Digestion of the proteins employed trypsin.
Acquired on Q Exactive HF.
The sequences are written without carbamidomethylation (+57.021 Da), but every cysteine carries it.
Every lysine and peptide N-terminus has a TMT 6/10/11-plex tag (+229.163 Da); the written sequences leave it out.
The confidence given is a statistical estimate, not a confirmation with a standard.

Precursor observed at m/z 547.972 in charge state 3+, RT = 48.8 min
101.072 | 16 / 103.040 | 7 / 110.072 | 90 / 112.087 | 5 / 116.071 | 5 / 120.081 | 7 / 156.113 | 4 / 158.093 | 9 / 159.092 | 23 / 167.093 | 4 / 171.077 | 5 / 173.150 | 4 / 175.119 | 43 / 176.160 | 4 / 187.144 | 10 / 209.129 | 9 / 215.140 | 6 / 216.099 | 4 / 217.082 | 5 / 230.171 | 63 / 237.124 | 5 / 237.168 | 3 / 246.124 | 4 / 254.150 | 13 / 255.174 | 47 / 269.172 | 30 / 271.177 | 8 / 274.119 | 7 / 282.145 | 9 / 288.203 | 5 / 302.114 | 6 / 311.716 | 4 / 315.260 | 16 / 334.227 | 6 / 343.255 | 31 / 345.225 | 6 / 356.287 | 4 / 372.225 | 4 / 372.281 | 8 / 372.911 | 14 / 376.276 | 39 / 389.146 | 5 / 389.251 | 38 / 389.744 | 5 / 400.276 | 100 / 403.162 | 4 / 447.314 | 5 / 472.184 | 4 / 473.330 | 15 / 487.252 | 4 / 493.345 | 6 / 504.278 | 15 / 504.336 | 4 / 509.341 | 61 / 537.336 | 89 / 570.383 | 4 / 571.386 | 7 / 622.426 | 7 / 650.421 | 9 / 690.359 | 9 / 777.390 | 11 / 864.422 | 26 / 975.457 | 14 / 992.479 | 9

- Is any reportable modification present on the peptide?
  No, nothing to report.

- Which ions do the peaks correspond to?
  400.276: b2, 110.072: imm. H, 537.336: b3, 230.171: intact tag, 509.341: a3, 175.119: y1, 389.251: y3, 343.255: b1, 269.172: b3++, 864.422: y7, 159.092: imm. W, 101.072: imm. Q, 315.260: a1, 504.278: y4, 975.457: y8-NH3, 777.390: y6, 187.144: internal TL-CO, 158.093: y1-NH3, 650.421: b4, 690.359: y5, 992.479: y8, 372.281: a2, 271.177: y2-NH3, 622.426: a4, 274.119: internal SW, 302.114: internal WD, 215.140: internal TL, 112.087: imm. R-NH3, 389.744: b5++, 217.082: internal DT, 288.203: y2, 389.146: internal SWD, 246.124: internal SW-CO, 487.252: y4-NH3, 216.099: internal QS, 372.225: y3-NH3, 403.162: internal WDT

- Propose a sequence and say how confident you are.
  LGHLQSSWDTLR
Confidence: 99%